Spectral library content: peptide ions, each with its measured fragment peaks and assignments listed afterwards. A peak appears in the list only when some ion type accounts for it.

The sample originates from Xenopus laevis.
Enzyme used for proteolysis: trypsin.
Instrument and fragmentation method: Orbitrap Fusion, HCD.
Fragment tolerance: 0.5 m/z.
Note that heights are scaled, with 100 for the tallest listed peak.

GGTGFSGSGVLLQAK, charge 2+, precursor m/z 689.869
129.07=100 [y1-H2O]; 147.05=37 [y1]; 200.14=31 [y2-H2O]; 201.13=63 [y2-NH3]; 329.12=20 [y3-NH3];
346.12=30 [y3]; 402.09=29 [b5-H2O]; 459.30=39 [y4]; 546.04=26 [b7-H2O]; 564.26=21 [b7];
572.35=23 [y5]; 671.29=35 [y6]; 728.44=17 [y7]; 789.33=16 [b10-H2O]; 815.36=26 [y8];
872.47=61 [y9]; 873.57=24 [y9 13C]; 959.56=82 [y10]; 960.51=36 [y10 13C]; 1033.44=16 [b12];
1106.68=18 [y11]
Estimated confidence: almost certain